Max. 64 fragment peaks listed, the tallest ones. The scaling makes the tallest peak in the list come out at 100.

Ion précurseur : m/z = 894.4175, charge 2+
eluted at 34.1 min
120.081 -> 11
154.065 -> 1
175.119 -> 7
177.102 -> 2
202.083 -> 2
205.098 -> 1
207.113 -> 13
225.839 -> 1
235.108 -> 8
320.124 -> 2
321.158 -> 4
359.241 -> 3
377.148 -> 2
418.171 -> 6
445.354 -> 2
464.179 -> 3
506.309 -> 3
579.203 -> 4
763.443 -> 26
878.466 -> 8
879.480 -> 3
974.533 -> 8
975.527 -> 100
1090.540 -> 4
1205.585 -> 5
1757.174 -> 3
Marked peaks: y1 = 175.119 | y3 = 359.241 | y4 = 506.309 | y7 = 763.443 | y8 = 878.466 | y9 = 975.527 | y10 = 1090.540 | y11 = 1205.585 | b2 = 235.108 | b5-H2O = 418.171 | a2 = 207.113 | int GF-CO = 177.102 | int SGG = 202.083 | int GF = 205.098 | int GFD = 320.124 | int GGFD = 377.148 | imm F = 120.081
Candidate sequences:
1. SFSGGFDDPN[Deamidated]GSLFAIR (confidence 99%)
Modified residues: deamidation on N10; Formula: C80H114N20O27; Calculated monoisotopic mass: 1786.8162 Da; Error: +2.4 ppm; Share of listed intensity explained: 88%; Species: Acanthamoeba castellanii; Precursor neutral mass: 1786.820 Da

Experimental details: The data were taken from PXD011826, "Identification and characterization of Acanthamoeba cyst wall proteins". The sample derives from Acanthamoeba castellanii str. Neff. Experimental condition: strain: Neff; material: purified mature cyst walls. Digestion: trypsin.